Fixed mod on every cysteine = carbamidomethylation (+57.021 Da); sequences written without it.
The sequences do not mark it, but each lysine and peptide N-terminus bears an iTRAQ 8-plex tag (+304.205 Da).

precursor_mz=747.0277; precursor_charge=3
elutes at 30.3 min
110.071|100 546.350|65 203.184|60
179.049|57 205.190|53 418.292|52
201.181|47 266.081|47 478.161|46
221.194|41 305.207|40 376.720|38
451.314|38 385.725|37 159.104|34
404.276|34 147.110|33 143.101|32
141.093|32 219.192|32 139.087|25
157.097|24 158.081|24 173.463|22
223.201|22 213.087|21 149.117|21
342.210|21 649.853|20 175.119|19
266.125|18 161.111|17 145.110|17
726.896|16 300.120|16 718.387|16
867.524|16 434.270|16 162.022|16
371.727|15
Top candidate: IQHSITAQDHQPTPDSC [99%]
Molecular formula: C86[13C]7H147N28[15N]O33S
Precursor mass error: -1.3 ppm
Share of listed intensity explained: 40%
Bond coverage: 9 of 16
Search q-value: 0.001
Protein match: Nuclear transport factor 2 (NUTF2, A0A8D0IEK3)
Observed mass: 2238.061 Da
Order taken from the database: I5-D9, Q11-T13, P14-D15
Fragment matches: imm H 110.071, y(1) 179.049, y(2) 266.081, internal PDS 300.120, b(3)^2+ 342.210, b(4)-H2O^2+ 376.720, b(4)^2+ 385.725, b(1) 418.292, y(4) 478.161, b(2) 546.350, b(9)^2+ 649.853, b(10)^2+ 718.387

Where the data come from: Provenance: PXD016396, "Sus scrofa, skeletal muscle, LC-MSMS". Sample organism: Sus scrofa domesticus. Experimental condition: run type: fraction series; strain: Duroc x Landrace x Large White crossbred; material: longissimus dorsi skeletal muscle; multiplexed diets: control (1.31% lysine), lysine deficiency (0.83% lysine), lysine rescue, pooled reference; fraction: 8. Digestion protease: trypsin. Peptides were fragmented with HCD and the spectra were recorded on Orbitrap Fusion.